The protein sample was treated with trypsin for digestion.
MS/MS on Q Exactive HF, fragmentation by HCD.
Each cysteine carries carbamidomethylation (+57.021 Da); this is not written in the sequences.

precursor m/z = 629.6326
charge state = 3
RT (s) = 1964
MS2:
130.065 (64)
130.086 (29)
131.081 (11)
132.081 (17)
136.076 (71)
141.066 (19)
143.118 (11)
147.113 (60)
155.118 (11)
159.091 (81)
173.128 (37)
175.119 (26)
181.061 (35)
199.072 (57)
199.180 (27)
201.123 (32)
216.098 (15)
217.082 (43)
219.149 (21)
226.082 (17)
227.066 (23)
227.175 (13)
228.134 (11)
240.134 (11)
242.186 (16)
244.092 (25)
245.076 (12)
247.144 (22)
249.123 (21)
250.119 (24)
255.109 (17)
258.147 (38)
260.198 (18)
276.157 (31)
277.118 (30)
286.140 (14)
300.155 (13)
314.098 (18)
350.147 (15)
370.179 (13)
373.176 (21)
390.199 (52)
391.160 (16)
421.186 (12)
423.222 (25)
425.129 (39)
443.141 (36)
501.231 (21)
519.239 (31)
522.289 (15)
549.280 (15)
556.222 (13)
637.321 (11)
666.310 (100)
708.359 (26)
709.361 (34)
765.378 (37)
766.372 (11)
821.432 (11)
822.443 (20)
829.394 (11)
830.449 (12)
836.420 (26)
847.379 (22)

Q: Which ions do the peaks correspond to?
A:
mz,ion
147.113,y1+ +K
276.157,y2+ +E
390.199,y3+ +N
519.239,y4+ +E
666.310,y5+ +F
765.378,y6+ +V
836.420,y7+ +A
245.076,b2+ +ED
130.086,y1-NH3+
258.147,y2-H2O+
373.176,y3-NH3+
501.231,y4-H2O+
227.066,b2-H2O+
314.098,b3-H2O+
443.141,b4-H2O+
556.222,b5-H2O+
847.379,b7-H2O+
217.082,a2+
216.098,int EN-CO
219.149,int VF-CO
226.082,int EN-H2O
242.186,int IK
244.092,int EN
247.144,int VF
249.123,int FE-CO
277.118,int FE
350.147,int YW
391.160,int FEN
421.186,int YWA
549.280,int KYWA
136.076,Imm-Y
159.091,Imm-W

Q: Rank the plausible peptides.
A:
#1 EDSEIKYWAVFENEK (confidence 99%)

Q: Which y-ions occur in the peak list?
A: y1, y2, y3, y4, y5, y6 and y7.

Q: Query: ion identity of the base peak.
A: That peak, m/z 666.310, is y5+: the last 5 residues (FENEK), charge 1+.

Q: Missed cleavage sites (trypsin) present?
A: Missed cleavages: 1; C-terminal to K6.